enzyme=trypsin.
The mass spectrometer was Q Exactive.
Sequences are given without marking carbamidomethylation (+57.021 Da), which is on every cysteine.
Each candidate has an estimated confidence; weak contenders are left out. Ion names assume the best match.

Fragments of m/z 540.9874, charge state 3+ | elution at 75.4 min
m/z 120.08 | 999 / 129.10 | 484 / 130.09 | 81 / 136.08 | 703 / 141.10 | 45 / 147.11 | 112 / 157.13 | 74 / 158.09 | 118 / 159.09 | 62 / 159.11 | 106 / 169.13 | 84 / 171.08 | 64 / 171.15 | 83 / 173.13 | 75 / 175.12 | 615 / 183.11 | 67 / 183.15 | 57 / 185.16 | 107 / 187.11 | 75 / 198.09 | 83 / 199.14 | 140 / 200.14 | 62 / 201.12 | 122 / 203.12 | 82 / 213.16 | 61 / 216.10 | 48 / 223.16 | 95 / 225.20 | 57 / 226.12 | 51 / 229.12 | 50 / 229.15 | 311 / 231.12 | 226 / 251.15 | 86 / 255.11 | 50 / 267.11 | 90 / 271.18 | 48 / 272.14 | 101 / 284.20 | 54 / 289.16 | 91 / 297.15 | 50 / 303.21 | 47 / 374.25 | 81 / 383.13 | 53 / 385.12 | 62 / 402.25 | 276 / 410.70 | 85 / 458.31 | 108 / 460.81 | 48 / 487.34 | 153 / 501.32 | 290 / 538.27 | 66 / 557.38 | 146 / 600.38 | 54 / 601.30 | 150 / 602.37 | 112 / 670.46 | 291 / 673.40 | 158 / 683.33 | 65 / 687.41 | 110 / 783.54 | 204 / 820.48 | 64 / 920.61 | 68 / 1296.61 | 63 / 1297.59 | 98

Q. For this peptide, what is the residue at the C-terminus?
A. It is arginine (R).

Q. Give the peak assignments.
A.
| m/z | ion |
|---|---|
| 175.12 | y1 +R |
| 458.31 | y4 +ALV |
| 557.38 | y5 +V |
| 670.46 | y6 +L |
| 783.54 | y7 +L |
| 920.61 | y8 +H |
| 460.81 | y8²⁺ |
| 216.10 | b2 +QS |
| 158.09 | y1-NH3 |
| 198.09 | b2-H2O |
| 297.15 | b3-H2O |
| 683.33 | b7-H2O |
| 410.70 | b8-H2O²⁺ |
| 284.20 | int. LVA |

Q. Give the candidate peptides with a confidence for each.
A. QSVVGTEHLLVALVR
Conf.: confident

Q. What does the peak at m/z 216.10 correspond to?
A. m/z 216.10 is labelled b2, which refers to the first 2 residues (QS), charge 1+.

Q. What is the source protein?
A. ATPase, AAA family (TDE_2036, Q73L29), residues 102 to 116.